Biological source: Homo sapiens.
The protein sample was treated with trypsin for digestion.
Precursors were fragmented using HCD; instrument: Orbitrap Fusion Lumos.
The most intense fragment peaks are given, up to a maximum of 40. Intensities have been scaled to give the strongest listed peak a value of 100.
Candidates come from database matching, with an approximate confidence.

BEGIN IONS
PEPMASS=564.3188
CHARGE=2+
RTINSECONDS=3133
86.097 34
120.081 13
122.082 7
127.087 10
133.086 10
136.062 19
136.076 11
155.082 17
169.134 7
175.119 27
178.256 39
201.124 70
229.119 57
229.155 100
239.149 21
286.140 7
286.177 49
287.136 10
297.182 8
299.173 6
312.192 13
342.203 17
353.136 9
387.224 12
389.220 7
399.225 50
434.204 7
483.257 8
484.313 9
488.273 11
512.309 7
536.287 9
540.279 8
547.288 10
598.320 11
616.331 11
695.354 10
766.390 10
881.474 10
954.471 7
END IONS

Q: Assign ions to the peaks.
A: 86.097 L/I immonium; 127.087 internal GP-28; 155.082 internal GP; 201.124 a2; 229.119 b2; 229.155 y2; 286.177 y3; 299.173 internal GIQ; 342.203 b3; 387.224 y4; 399.225 b4; 484.313 a5; 488.273 y5; 512.309 b5; 598.320 y6-18; 616.331 y6; 881.474 b9-18

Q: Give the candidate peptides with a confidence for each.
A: DLLGIQTTGPL (confidence 99%)

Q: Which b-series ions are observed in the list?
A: b2, b3, b4 and b5.

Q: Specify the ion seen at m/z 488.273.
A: The signal at m/z 488.273 is annotated y5: the last 5 residues (TTGPL), charge 1+.